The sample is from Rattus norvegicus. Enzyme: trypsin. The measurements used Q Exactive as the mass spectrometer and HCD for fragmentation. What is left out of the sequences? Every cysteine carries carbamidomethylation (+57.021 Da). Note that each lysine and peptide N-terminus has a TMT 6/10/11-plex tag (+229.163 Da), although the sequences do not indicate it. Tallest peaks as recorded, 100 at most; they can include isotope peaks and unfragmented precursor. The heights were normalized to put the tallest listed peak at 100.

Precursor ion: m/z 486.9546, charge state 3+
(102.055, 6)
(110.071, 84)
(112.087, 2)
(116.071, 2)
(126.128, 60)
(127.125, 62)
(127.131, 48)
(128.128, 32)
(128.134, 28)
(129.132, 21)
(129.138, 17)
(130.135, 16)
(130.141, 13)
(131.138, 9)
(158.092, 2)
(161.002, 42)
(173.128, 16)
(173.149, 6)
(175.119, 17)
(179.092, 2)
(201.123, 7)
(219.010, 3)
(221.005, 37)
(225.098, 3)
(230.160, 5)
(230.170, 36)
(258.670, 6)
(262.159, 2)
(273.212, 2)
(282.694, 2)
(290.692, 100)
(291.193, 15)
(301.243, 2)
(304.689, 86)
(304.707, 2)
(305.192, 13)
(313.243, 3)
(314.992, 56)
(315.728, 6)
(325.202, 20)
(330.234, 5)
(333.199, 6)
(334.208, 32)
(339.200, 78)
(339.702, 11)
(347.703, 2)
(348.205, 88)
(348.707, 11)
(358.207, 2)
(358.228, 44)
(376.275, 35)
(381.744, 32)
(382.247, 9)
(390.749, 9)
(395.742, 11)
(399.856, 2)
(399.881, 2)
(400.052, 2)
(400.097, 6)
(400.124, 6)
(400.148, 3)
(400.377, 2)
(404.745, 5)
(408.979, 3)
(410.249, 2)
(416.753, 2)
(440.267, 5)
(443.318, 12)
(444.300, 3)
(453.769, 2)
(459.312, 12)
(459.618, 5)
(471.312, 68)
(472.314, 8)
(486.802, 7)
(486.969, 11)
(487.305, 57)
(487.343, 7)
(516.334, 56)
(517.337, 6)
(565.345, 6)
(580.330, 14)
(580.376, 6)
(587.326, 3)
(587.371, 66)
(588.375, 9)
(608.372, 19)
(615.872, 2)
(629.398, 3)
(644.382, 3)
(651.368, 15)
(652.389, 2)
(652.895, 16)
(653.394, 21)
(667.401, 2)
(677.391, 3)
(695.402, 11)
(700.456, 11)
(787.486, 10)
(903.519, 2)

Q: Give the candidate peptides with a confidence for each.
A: QLHSLAGM[+15.9949]K - 99%

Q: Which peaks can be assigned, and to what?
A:
immonium H 110.071
reporter 126.128
reporter 127.125
reporter 127.131
reporter 128.128
reporter 128.134
reporter 129.132
reporter 129.138
reporter 130.135
reporter 130.141
reporter 131.138
internal SL-CO 173.128
internal SL 201.123
internal HS 225.098
y2-CH4SO++ 230.160
tag ion 230.170
y2++ 262.159
b3++ 304.689
b3++ isotope 305.192
a1 330.234
b4-H2O++ 339.200
b4-H2O++ isotope 339.702
b4++ 348.205
b4++ isotope 348.707
b1 358.228
y1 376.275
b5-H2O++ 395.742
b5++ 404.745
b6++ 440.267
a2 443.318
y2-CH4SO 459.312
b2 471.312
b2 isotope 472.314
y3-CH4SO 516.334
y3-CH4SO isotope 517.337
y3 580.330
a3 580.376
y4-CH4SO 587.371
y4-CH4SO isotope 588.375
b3 608.372
y4 651.368
b4-H2O 677.391
b4 695.402
y5-CH4SO 700.456
y6-CH4SO 787.486

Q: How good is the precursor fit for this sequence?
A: The calculated value is m/z 486.9549, and the resulting error is -0.7 ppm.

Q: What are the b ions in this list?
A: b1, b2, b3, b4, b5 and b6.